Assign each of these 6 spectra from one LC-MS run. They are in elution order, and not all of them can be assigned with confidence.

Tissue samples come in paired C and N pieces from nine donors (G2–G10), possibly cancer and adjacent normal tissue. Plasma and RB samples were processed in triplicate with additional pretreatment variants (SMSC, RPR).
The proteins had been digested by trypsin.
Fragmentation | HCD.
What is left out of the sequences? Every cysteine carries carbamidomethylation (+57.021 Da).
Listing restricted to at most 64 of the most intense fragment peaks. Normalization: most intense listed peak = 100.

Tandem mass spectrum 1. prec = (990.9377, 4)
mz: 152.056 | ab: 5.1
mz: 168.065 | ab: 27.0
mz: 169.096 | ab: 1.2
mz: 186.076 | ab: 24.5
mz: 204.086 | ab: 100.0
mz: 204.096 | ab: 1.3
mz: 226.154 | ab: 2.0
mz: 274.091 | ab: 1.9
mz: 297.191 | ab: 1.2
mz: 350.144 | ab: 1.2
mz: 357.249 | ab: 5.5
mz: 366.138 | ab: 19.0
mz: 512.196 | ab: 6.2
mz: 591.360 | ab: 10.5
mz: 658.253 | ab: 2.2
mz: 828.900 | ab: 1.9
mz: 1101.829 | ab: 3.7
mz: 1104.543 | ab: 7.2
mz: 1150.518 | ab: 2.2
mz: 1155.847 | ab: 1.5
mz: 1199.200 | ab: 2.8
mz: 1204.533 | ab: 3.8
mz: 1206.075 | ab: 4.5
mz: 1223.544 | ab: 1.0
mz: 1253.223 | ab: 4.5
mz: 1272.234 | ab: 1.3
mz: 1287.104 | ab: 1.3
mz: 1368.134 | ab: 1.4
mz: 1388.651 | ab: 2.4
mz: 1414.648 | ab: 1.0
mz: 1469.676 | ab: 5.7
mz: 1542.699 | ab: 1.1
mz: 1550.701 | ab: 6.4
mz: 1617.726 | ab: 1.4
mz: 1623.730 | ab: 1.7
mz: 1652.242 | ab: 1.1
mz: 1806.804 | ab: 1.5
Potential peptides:
1) APKPVEM(ox)VENSTDPHPIK with an N-glycan of about 1956 Da, composition not settled 90%
Assigned peaks: 204.086 ox HexNAc | 168.065 ox HexNAc-2H2O | 186.076 ox HexNAc-H2O | 366.138 ox HexHexNAc | 591.360 y5 | 1104.543 Y1++ | 512.196 ox HexHexNAcFuc | 357.249 y3 | 1206.075 Y2++ | 226.154 internal PK | 1368.134 Y4++ | 1287.104 Y3++ | 297.191 b3 | 350.144 internal DPH | 169.096 b2 | 1414.648 b13

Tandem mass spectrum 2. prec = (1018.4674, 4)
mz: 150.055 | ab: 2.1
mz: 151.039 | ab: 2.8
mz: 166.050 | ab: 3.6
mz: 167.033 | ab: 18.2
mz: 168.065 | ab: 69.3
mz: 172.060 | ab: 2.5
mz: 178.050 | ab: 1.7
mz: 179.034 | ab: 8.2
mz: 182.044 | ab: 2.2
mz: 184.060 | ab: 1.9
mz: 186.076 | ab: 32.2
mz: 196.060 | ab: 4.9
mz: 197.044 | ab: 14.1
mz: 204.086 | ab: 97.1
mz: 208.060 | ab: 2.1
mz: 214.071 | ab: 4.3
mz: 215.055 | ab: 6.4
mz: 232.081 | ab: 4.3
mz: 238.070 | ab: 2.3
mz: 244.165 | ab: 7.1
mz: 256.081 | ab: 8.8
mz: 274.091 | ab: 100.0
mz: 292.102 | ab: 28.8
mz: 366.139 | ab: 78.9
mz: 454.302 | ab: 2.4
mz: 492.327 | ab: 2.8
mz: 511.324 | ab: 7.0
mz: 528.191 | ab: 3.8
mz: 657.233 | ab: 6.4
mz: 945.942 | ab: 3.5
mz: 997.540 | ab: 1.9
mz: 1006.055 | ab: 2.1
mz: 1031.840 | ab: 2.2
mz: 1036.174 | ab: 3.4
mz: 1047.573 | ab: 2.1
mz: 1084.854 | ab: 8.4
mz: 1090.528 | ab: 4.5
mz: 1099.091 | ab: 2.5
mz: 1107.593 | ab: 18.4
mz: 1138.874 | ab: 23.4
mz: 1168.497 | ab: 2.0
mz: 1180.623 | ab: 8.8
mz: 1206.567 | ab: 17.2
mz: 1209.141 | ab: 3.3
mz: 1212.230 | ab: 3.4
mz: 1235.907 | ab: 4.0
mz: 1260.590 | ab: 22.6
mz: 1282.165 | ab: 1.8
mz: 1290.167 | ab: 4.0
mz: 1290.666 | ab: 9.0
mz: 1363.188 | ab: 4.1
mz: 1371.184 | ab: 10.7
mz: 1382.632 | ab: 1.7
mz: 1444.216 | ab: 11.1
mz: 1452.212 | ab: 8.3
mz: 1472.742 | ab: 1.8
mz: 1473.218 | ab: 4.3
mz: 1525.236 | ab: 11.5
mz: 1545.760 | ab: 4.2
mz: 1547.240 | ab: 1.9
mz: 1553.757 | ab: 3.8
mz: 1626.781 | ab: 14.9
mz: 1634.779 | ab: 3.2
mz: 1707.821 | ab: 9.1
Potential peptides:
1) KLHINHNN(HexNAc4Hex5Fuc1NeuAc1)LTESVGPLPK 90%
Calculated mass: 4069.8360 Da; Error: +1.1 ppm; Order taken from the database: K1-I4, N5-V13, P15-L16, P17-K18
Assigned peaks: 274.091 ox NeuAc-H2O | 204.086 ox HexNAc | 366.139 ox HexHexNAc | 168.065 ox HexNAc-2H2O | 186.076 ox HexNAc-H2O | 292.102 ox NeuAc | 1107.593 Y1++ | 1371.184 Y4++ | 1290.666 Y3++ iso1 | 1180.623 Y1+Fuc++ | 1452.212 Y5++ | 244.165 y2 | 511.324 y5 | 657.233 ox HexHexNAcNeuAc | 1290.167 Y3++ | 528.191 ox Hex2HexNAc | 1209.141 Y2++ | 492.327 b4 | 454.302 y4 | 1006.055 Y0++ | 1282.165 Y2+Fuc++

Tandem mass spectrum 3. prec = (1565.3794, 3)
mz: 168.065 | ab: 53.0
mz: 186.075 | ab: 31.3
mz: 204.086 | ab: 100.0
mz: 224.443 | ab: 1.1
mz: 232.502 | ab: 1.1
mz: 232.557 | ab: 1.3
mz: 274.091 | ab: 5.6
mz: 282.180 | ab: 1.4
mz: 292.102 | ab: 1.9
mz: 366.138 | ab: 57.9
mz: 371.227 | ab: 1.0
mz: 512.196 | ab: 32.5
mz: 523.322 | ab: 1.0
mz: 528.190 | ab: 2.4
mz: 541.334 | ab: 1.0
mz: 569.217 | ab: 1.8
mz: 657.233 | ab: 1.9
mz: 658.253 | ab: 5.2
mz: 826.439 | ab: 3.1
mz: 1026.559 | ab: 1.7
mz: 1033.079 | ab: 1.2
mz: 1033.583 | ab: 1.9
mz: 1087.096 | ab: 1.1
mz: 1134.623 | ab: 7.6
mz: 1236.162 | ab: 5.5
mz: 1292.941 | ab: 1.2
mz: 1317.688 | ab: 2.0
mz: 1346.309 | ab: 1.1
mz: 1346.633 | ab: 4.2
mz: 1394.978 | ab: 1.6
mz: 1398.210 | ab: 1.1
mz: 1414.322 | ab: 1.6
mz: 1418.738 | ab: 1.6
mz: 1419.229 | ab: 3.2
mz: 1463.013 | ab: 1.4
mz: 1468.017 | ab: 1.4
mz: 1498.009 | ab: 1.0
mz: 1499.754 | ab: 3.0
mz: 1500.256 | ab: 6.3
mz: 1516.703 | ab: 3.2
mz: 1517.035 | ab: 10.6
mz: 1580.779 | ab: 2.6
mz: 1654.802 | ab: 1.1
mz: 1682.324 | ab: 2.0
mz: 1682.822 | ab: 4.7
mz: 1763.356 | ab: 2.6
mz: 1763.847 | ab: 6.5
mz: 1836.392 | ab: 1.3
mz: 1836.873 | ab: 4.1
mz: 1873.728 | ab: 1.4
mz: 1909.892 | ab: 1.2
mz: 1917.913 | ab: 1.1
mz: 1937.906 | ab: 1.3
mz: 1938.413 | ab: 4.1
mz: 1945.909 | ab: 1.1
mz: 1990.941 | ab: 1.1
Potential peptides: none found

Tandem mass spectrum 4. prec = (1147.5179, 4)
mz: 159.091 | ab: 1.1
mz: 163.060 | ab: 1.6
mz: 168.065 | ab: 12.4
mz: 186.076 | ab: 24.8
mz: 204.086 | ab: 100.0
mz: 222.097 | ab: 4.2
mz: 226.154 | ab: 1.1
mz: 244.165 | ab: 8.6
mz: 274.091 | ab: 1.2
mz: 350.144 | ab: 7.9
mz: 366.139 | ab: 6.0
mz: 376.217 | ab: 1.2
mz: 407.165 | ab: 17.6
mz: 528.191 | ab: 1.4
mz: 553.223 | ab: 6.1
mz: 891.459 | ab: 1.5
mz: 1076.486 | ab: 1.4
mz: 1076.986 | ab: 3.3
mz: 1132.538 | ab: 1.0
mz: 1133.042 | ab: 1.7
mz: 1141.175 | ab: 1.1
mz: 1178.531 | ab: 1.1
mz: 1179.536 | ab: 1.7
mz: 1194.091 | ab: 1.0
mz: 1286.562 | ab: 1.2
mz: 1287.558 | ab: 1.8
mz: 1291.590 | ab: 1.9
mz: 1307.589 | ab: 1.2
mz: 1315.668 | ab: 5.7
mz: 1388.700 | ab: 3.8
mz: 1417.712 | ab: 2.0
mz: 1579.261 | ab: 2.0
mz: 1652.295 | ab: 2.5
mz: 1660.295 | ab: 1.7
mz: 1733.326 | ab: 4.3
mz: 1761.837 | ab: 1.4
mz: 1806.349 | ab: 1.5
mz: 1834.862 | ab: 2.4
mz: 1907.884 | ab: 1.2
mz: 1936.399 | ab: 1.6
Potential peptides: unassigned

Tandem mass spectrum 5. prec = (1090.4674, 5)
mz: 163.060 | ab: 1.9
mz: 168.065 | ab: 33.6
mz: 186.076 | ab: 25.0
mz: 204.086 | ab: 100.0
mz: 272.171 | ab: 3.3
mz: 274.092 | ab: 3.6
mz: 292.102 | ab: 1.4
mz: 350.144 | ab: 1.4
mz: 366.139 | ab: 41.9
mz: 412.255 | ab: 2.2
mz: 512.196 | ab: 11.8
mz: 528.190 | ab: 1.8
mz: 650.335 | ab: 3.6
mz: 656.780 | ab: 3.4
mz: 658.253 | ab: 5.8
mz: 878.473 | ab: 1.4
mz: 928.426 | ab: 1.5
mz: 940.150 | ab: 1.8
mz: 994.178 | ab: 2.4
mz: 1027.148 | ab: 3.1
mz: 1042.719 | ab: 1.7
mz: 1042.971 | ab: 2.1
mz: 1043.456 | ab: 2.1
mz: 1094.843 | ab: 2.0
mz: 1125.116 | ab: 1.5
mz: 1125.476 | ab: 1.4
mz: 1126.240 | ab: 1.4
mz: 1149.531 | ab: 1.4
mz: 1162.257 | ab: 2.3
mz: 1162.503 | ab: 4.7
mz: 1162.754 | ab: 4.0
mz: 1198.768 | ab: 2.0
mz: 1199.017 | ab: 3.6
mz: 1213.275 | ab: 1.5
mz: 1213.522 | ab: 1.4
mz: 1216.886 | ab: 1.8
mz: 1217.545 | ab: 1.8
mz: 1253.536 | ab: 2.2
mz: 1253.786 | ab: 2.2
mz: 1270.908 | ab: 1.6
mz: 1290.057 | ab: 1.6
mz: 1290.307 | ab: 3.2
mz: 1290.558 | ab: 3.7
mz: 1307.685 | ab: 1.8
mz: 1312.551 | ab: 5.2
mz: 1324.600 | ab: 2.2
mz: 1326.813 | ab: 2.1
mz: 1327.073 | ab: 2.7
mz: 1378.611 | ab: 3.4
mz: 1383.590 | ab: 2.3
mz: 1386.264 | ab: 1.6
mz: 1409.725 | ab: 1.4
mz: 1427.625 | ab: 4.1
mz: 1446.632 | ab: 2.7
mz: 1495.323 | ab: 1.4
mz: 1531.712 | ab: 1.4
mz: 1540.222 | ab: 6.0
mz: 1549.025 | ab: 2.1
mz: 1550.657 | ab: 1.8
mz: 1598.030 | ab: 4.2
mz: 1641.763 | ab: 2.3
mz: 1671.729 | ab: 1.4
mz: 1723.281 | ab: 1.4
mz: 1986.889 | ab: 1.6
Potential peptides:
1) AEIHGGSLINLTWTAPGDDYDHGTAHK plus an N-glycan near 2571 Da; its composition is open, taking the precursor as the M+1 isotope peak 90%
Assigned peaks: 204.086 ox HexNAc | 366.139 ox HexHexNAc | 168.065 ox HexNAc-2H2O | 186.076 ox HexNAc-H2O | 512.196 ox HexHexNAcFuc | 1540.222 Y1++ | 1312.551 y12 | 274.092 ox NeuAc-H2O | 650.335 y6 | 656.780 y12++ | 1027.148 Y1+++ | 1383.590 y13 | 1641.763 Y2++ | 1043.456 y9 | 1094.843 Y2+++ | 528.190 ox Hex2HexNAc | 928.426 y8 | 292.102 ox NeuAc | 878.473 b9

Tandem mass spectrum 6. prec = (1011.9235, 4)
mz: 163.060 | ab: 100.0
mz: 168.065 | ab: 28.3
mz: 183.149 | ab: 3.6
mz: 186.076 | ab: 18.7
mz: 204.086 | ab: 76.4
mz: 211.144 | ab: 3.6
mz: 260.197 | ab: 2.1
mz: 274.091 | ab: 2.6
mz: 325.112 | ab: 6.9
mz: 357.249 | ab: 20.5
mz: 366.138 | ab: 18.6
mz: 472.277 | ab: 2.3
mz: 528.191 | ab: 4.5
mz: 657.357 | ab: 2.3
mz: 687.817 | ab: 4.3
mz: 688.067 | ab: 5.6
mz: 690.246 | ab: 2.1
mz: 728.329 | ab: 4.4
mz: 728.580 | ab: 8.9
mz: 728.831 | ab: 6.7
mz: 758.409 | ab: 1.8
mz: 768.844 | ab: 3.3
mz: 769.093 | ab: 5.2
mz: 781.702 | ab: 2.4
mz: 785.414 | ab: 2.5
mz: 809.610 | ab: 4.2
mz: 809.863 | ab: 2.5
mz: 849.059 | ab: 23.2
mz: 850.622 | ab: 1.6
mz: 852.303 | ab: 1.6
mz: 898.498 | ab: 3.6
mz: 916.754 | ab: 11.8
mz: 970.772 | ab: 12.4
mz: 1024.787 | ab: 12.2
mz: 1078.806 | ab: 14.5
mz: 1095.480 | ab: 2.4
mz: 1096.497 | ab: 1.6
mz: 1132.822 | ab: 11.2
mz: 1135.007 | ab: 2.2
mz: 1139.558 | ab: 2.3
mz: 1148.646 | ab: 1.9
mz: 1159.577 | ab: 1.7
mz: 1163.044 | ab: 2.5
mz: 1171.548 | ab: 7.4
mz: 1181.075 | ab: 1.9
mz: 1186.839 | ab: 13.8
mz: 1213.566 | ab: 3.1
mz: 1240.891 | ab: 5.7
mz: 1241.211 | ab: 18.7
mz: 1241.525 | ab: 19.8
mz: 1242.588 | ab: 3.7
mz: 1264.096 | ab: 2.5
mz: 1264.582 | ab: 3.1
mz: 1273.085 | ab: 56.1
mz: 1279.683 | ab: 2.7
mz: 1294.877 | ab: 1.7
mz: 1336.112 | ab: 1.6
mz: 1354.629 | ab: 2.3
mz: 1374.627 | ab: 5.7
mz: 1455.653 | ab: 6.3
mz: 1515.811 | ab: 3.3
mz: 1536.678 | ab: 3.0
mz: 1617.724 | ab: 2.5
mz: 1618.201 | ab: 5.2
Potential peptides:
1) YGN(HexNAc2Hex8)M(ox)TEDHVMHLLQNADPLK 90%
Calculated mass: 4043.6644 Da; Error: +0.1 ppm; Order taken from the database: Y1-D7, H8-V9, H11-L12, N15-A16, L19-K20
Assigned peaks: 204.086 ox HexNAc | 1273.085 Y1++ | 168.065 ox HexNAc-2H2O | 849.059 Y1+++ | 357.249 y3 | 186.076 ox HexNAc-H2O | 366.138 ox HexHexNAc | 1078.806 Y5+++ | 970.772 Y3+++ | 1024.787 Y4+++ | 916.754 Y2+++ | 728.580 Y3++++ iso1 | 1171.548 Y0++ | 728.831 Y3++++ iso2 | 1455.653 Y3++ | 1374.627 Y2++ | 688.067 Y2++++ iso1 | 769.093 Y4++++ iso1 | 528.191 ox Hex2HexNAc | 728.329 Y3++++ | 687.817 Y2++++ | 211.144 internal PL | 183.149 internal PL-CO | 898.498 y8 | 768.844 Y4++++ | 1515.811 y13 | 1536.678 Y4++ | 1279.683 y11 | 785.414 y7 | 472.277 y4 | 657.357 y6 | 260.197 y2 | 1148.646 y10 | 758.409 y13++